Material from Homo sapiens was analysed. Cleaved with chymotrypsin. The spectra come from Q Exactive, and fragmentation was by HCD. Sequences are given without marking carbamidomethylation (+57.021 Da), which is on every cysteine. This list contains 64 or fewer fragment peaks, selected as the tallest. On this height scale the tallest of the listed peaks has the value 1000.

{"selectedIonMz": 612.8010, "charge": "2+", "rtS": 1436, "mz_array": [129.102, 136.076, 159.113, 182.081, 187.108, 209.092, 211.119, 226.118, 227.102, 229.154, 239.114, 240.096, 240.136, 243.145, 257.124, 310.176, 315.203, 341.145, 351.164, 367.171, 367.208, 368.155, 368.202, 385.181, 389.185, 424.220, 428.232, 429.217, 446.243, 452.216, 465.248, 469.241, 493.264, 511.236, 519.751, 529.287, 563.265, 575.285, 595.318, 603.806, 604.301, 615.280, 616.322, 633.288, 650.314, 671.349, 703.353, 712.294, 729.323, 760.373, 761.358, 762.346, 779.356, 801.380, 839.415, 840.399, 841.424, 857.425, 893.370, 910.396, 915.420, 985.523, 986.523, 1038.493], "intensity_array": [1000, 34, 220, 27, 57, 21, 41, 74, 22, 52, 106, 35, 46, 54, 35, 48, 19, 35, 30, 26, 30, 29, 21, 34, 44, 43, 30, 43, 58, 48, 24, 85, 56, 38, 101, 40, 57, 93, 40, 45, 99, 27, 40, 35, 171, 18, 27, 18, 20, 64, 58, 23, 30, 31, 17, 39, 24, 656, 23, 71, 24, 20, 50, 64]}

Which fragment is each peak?
182.081 [y_1] | 310.176 [y_2] | 424.220 [y_3] | 650.314 [y_5] | 779.356 [y_6] | 910.396 [y_7] | 1038.493 [y_8] | 519.751 [y_8^2+] | 187.108 [b_2] | 315.203 [b_3] | 446.243 [b_4] | 575.285 [b_5] | 801.380 [b_7] | 915.420 [b_8] | 633.288 [y_5-NH3] | 893.370 [y_7-NH3] | 511.236 [y_8-NH3^2+] | 428.232 [b_4-H2O] | 429.217 [b_4-NH3] | 159.113 [a_2] | 341.145 [internal PEN] | 389.185 [internal KME] | 469.241 [internal PENK] | 136.076 [imm. Y]

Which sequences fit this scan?
SVKMEPENKY (99%)

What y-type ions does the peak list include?
y1, y2, y3, y5, y6, y7 and y8.

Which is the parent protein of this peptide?
KH domain-containing, RNA-binding, signal transduction-associated protein 1 (KHDRBS1, Q07666), residues 94 to 103.